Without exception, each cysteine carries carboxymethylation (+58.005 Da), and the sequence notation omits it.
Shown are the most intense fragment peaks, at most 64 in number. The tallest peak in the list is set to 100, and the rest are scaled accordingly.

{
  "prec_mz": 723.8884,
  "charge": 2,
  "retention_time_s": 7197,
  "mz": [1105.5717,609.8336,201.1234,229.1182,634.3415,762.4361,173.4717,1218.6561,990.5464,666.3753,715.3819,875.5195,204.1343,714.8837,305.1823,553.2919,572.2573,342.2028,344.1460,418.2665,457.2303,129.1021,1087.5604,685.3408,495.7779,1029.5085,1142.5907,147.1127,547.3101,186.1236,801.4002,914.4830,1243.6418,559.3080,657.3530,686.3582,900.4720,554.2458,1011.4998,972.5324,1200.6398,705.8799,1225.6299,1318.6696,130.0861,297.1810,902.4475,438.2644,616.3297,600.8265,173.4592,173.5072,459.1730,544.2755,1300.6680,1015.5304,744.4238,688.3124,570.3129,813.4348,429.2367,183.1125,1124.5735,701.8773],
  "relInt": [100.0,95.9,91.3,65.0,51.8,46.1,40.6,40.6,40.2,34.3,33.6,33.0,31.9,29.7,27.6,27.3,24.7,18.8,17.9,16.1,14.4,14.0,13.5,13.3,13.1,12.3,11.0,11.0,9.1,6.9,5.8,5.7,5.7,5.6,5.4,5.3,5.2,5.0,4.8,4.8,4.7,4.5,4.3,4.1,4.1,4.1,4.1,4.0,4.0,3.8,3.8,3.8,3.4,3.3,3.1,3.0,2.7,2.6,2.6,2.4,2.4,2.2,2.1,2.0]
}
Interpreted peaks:
ion	m/z
y1	147.1127
y2	204.1343
y3	305.1823
y4	418.2665
y5	547.3101
y6	634.3415
y7	762.4361
y8	875.5195
y8^2	438.2644
y9	990.5464
y9^2	495.7779
y10	1105.5717
y10^2	553.2919
y11	1218.6561
y11^2	609.8336
y12^2	666.3753
b2	229.1182
b3	342.2028
b4	457.2303
b5	572.2573
b6	685.3408
b7	813.4348
b8	900.4720
b9	1029.5085
b10	1142.5907
b11	1243.6418
b12	1300.6680
y1-H2O	129.1021
y1-NH3	130.0861
y2-H2O	186.1236
y6-H2O	616.3297
y7-H2O	744.4238
y9-H2O	972.5324
y10-H2O	1087.5604
y11-H2O	1200.6398
y11-H2O^2	600.8265
b5-H2O	554.2458
b9-H2O	1011.4998
b11-H2O	1225.6299
a2	201.1234
a4	429.2367
prec-H2O^2	714.8837
prec-NH3^2	715.3819
LDD internal	344.1460
Rank 1: DLLDDLKSELTGK [confident]
Molecular formula: C62H107N15O24; Precursor error: +0.6 ppm; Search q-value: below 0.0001; Order not fixed by the main ion series: none

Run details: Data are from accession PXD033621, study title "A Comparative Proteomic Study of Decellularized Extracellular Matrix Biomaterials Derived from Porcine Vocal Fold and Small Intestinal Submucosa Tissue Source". Sample: Sus scrofa. Sample details: material: vocal fold; treatment: native (not decellularized). The peptides come from proteins digested with trypsin. The mass spectrometer was Orbitrap Fusion.